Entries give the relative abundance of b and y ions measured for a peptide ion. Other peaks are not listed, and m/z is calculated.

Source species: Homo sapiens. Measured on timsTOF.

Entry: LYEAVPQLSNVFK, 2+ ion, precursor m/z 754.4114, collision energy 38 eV
277.155	28	b2
406.197	4	b3
477.234	100	b4
576.303	26	b5
594.325	33	y5
707.409	30	y6
835.467	22	y7
914.498	20	b8
932.520	62	y8
1031.588	14	y9
1102.625	22	y10
1214.642	14	b11
1231.668	16	y11

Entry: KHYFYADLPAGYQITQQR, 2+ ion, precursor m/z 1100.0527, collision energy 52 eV
429.224	31	b3
532.284	40	y4
576.293	33	b4
645.368	66	y5
739.356	46	b5
773.426	51	y6
810.393	30	b6
925.420	100	b7
936.490	36	y7
1038.504	62	b8
1064.548	9	y9
1161.601	25	y10
1274.685	70	y11
1460.749	18	y13

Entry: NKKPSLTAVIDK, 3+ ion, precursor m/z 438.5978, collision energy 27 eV
262.140	91	y2
375.224	46	y3
474.292	49	y4
536.324	60	y10(2+)
545.329	100	y5
555.325	62	b5
646.377	84	y6
668.409	34	b6
759.461	27	y7
840.494	16	b8
846.493	37	y8
939.562	34	b9
943.546	35	y9

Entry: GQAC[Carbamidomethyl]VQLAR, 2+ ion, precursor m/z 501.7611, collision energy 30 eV
186.087	100	b2
487.299	72	y4
586.367	58	y5
644.282	74	b6
746.398	81	y6
817.435	32	y7
828.403	66	b8

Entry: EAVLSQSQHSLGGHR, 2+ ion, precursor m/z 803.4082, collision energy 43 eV
312.178	100	y2
539.305	54	y5
626.337	67	y6
763.396	81	y7
891.454	73	y8
978.486	73	y9
980.480	52	b9
1106.545	39	y10
1193.577	45	y11

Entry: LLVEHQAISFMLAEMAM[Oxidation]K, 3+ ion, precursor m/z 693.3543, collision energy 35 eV
365.185	66	y3
396.224	82	b7(2+)
496.226	14	y4
625.268	21	y5
696.305	58	y6
791.441	49	b7
809.390	63	y7
904.525	40	b8
926.444	47	y16(2+)
940.430	57	y8
991.557	100	b9
1138.625	47	b10
1269.666	52	b11

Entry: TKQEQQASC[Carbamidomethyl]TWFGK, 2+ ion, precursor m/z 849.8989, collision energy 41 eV
351.203	72	y3
358.208	17	b3
537.282	29	y4
743.368	8	b6
798.360	44	y6
885.392	17	y7
901.437	100	b8
956.429	7	y8
1341.589	31	y11

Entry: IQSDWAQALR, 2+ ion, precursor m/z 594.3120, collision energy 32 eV
444.209	17	b4
487.299	35	y4
558.336	22	y5
630.288	37	b5
701.325	35	b6
744.415	84	y6
859.442	31	y7
946.474	100	y8
1074.533	33	y9